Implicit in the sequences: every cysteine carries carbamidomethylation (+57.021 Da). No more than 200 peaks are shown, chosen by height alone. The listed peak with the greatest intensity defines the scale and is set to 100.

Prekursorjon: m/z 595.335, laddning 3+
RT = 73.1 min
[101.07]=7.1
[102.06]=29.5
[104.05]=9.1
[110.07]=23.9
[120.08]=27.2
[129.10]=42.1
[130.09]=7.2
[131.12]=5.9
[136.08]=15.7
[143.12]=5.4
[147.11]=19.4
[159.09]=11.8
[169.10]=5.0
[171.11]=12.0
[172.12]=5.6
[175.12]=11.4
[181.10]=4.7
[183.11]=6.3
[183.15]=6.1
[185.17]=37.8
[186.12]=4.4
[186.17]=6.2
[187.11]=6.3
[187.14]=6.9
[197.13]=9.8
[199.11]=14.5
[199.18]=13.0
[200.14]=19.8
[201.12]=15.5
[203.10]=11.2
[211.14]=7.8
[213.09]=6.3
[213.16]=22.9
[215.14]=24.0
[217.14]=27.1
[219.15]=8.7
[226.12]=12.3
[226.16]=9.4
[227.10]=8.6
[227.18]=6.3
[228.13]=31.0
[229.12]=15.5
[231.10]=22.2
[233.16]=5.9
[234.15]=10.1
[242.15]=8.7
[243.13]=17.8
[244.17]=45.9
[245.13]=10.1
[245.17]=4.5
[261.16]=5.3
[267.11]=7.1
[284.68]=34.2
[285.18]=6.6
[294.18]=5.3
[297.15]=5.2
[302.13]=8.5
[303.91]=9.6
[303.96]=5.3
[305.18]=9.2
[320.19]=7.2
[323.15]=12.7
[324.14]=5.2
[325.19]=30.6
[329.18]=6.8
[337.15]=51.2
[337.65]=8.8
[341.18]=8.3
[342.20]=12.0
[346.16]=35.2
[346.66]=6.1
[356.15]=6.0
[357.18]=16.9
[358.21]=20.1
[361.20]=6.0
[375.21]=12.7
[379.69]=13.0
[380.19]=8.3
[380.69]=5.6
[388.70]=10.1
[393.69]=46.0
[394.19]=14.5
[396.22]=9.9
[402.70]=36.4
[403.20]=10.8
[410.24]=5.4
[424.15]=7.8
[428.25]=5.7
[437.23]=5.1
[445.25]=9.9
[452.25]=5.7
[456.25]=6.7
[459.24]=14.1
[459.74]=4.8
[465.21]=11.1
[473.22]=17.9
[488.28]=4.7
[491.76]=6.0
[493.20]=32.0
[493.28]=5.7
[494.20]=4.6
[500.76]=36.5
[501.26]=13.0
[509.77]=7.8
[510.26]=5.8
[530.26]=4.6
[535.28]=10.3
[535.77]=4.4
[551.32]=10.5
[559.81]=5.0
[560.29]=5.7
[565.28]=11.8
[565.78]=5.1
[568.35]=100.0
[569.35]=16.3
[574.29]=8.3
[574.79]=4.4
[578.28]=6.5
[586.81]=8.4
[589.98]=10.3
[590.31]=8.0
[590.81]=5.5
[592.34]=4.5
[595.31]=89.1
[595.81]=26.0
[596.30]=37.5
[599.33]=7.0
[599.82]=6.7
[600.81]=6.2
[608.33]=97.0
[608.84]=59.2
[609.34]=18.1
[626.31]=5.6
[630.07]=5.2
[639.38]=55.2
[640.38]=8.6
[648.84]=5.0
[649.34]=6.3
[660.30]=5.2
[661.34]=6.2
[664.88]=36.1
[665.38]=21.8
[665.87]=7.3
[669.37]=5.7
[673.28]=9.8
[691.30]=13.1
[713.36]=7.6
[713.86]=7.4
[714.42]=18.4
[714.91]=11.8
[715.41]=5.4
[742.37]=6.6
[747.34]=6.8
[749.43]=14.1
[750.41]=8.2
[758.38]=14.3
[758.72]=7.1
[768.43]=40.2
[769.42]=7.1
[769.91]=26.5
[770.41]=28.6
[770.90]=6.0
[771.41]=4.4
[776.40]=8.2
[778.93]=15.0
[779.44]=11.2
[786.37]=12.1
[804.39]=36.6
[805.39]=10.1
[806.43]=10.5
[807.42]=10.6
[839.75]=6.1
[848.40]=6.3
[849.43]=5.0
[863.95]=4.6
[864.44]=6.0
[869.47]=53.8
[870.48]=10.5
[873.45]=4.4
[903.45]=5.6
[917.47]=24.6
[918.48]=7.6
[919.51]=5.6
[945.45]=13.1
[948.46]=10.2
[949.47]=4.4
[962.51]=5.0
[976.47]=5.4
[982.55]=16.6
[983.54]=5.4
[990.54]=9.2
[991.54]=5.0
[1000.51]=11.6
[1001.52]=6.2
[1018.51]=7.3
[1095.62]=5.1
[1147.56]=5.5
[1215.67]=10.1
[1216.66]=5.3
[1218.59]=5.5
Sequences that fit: {"GGLEVLPQALHNHLASK": "almost certain"}
PTMs: none
Chemical formula: C79H130N24O23
Theoretical neutral mass: 1782.9741 Da
Matched intensity: 23%
Cleavages seen: 12 of 16
Taxon: Mus musculus
Order taken from the database: G1-L3, N12-L14
Marked peaks: 147.11 y1; 234.15 y2; 305.18 y3; 669.37 y6; 806.43 y7; 919.51 y8; 990.54 y9; 559.81 y10(2+); 1215.67 y11; 608.33 y11(2+); 664.88 y12(2+); 714.42 y13(2+); 778.93 y14(2+); 228.13 b3; 357.18 b4; 456.25 b5; 129.10 y1-18; 130.09 y1-17; 201.12 y4-17(2+); 599.33 y11-18(2+); 551.32 b6-18; 200.14 a3; 329.18 a4; 428.25 a5; 297.15 internal-PQA; 342.20 internal-LEV; 410.24 internal-LPQA; 661.34 internal-PQALHN; 101.07 imm Q; 102.06 imm E; 110.07 imm H; 608.84 y11(2+) 13C; 609.34 y11(2+) 13C2; 665.38 y12(2+) 13C; 714.91 y13(2+) 13C; 715.41 y13(2+) 13C2; 779.44 y14(2+) 13C

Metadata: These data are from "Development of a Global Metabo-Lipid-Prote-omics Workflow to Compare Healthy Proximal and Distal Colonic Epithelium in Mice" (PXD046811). organism=Mus musculus. Conditions of this sample: genotype: wild type; health: healthy. Protease used: trypsin. Fragment spectra were generated by HCD and measured on Q Exactive HF-X.